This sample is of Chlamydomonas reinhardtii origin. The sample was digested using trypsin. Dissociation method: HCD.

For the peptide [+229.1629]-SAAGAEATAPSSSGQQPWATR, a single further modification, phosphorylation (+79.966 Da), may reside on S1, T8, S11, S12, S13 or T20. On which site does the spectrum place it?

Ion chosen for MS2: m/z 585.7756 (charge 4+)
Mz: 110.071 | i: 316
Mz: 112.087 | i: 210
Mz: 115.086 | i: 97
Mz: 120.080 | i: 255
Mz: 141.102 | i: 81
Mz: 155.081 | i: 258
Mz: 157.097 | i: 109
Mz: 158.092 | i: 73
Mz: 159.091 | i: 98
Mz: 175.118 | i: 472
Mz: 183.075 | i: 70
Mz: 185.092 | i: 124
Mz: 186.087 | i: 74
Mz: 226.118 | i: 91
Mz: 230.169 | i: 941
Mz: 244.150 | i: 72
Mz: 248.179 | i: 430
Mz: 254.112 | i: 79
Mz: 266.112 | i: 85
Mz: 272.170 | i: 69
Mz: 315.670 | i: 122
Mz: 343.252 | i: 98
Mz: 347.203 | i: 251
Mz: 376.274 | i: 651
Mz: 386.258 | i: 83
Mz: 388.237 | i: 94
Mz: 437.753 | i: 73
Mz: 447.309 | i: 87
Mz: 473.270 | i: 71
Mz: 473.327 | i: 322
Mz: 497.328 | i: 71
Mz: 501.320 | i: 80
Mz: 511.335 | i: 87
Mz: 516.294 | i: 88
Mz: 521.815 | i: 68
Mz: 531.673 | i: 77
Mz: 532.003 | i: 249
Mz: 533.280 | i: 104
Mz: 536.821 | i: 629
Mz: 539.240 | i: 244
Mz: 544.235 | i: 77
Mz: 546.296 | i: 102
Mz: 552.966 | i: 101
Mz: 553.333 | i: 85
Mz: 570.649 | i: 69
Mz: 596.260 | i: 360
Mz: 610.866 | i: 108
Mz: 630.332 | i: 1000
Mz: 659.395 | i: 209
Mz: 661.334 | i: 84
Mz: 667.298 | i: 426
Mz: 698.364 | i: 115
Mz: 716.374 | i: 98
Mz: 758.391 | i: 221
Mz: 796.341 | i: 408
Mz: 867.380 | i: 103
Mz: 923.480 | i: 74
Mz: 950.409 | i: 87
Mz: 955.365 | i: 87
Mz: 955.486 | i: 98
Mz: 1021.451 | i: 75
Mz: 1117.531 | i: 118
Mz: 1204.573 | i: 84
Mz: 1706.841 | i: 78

S1 accounts for b4 at 596.260, b5 at 667.298 and b6 at 796.341, which T8 cannot do. The assignment to S1 agrees with b4 at 596.260, b5 at 667.298 and b6 at 796.341, while the assignment to S11 does not. Checked against b4 at 596.260, b5 at 667.298 and b6 at 796.341: S1 fits, no fit for S12. S1 is the modified position, so the peptide reads [+229.1629]-S[+79.9663]AAGAEATAPSSSGQQPWATR.

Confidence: very strong
Explained peaks: 112.087: Imm-R-NH3 | 158.092: y1-NH3 | 159.091: Imm-W | 175.118: y1 | 230.169: cleaved tag | 315.670: y5++ | 347.203: y3 | 533.280: y4 | 539.240: b3 | 544.235: int PSSSGQ | 596.260: b4 | 630.332: y5 | 667.298: b5 | 698.364: b6-H3PO4 | 758.391: y6 | 796.341: b6 | 867.380: b7 | 950.409: b8-H2O | 1021.451: b9-H2O | 1117.531: y10 | 1204.573: y11